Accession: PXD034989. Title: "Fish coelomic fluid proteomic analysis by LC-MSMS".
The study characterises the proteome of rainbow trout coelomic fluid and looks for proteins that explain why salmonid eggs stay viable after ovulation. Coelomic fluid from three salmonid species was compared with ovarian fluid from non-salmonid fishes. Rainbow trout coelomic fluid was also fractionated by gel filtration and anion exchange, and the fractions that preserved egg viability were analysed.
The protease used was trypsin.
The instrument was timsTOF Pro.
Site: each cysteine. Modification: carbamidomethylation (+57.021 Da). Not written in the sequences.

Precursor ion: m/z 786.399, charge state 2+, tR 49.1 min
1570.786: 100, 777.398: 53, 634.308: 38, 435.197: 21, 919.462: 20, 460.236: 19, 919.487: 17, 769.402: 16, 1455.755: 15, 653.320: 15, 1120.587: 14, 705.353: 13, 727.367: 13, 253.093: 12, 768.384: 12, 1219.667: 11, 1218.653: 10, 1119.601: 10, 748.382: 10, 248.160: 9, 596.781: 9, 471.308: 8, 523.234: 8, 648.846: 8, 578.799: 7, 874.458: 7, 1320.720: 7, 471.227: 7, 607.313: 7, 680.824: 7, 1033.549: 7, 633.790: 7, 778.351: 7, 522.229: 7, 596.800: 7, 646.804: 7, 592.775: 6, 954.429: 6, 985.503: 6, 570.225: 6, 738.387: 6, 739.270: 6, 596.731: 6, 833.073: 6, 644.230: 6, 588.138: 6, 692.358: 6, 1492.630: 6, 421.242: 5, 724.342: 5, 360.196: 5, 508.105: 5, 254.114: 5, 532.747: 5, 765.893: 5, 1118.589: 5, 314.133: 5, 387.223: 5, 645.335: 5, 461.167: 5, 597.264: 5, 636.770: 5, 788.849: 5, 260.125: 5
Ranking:
1) DHTVSLATLSSPDTK (prob. 99%)
Mods: none
Chemical formula: C66H110N18O26
Explained intensity: 33%
Measured neutral mass: 1570.783 Da
Annotated peaks:
1570.786: 100 = ?, 777.398: 53 = precursor-H2O^2, 634.308: 38 = y6, 435.197: 21 = b4-H2O, 919.462: 20 = y9, 460.236: 19 = y4, 919.487: 17 = ?, 769.402: 16 = ?, 1455.755: 15 = ?, 653.320: 15 = b6, 1120.587: 14 = ?, 705.353: 13 = ?, 727.367: 13 = ?, 253.093: 12 = b2, 768.384: 12 = ?, 1219.667: 11 = y12 iso1, 1218.653: 10 = y12, 1119.601: 10 = y11, 748.382: 10 = ?, 248.160: 9 = y2, 596.781: 9 = ?, 471.308: 8 = ?, 523.234: 8 = ?, 648.846: 8 = ?, 578.799: 7 = ?, 874.458: 7 = ?, 1320.720: 7 = ?, 471.227: 7 = ?, 607.313: 7 = ?, 680.824: 7 = ?, 1033.549: 7 = ?, 633.790: 7 = ?, 778.351: 7 = ?, 522.229: 7 = b5-H2O, 596.800: 7 = ?, 646.804: 7 = ?, 592.775: 6 = ?, 954.429: 6 = ?, 985.503: 6 = ?, 570.225: 6 = ?, 738.387: 6 = ?, 739.270: 6 = ?, 596.731: 6 = ?, 833.073: 6 = ?, 644.230: 6 = ?, 588.138: 6 = ?, 692.358: 6 = ?, 1492.630: 6 = ?, 421.242: 5 = ?, 724.342: 5 = ?, 360.196: 5 = ?, 508.105: 5 = ?, 254.114: 5 = ?, 532.747: 5 = ?, 765.893: 5 = ?, 1118.589: 5 = ?, 314.133: 5 = int. PDT, 387.223: 5 = ?, 645.335: 5 = ?, 461.167: 5 = ?, 597.264: 5 = ?, 636.770: 5 = ?, 788.849: 5 = ?, 260.125: 5 = ?